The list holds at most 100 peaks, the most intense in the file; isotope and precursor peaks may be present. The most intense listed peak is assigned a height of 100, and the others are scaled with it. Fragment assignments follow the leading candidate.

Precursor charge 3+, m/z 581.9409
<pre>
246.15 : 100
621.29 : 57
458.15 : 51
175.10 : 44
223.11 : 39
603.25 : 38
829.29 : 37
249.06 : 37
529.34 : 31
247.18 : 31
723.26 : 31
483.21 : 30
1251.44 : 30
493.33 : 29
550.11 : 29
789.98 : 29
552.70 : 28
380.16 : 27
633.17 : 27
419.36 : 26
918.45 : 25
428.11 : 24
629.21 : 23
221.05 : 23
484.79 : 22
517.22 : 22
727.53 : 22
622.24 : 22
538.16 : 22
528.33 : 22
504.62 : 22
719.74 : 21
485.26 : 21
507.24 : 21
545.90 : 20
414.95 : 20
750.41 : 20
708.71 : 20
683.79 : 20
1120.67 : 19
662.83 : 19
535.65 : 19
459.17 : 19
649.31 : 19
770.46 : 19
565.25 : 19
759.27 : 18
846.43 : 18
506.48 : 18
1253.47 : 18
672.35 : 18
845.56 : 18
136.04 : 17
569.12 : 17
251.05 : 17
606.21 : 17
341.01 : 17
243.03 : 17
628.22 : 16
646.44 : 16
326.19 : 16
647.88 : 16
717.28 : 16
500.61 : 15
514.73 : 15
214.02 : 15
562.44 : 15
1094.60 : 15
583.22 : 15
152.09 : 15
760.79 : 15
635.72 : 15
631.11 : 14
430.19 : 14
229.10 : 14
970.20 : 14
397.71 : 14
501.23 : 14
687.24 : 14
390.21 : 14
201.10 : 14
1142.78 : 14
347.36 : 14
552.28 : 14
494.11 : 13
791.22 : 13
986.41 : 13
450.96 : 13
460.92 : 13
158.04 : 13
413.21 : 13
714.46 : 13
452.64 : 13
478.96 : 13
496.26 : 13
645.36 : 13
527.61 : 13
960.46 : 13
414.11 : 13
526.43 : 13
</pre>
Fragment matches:
Y immonium 136.04
y1-17 158.04
y1 175.10
y2-17 229.10
b2 243.03
y2 246.15
b3 380.16
y4 458.15
y4 M+1 459.17
b4 493.33
b9^2 562.44
y5-18 603.25
y5 621.29
y5 M+1 622.24
y8 960.46
b8 986.41
y10 1251.44
Peptide: IEHIYQDSHYPDAR (firm, 99%)
Bond coverage: 9 of 13
From protein: GDP-mannose 4,6-dehydratase (gmd, Q118X8)
Measured neutral mass: 1742.801 Da
Residues the ladder does not order: I1-E2, Y5-Q6, D7-S8, P11-D12

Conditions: Sample source (organism): Trichodesmium erythraeum IMS101. Protein cleavage by trypsin. Acquisition was done on Orbitrap Fusion. Fragments were measured at unit resolution, so match them within 0.5 m/z.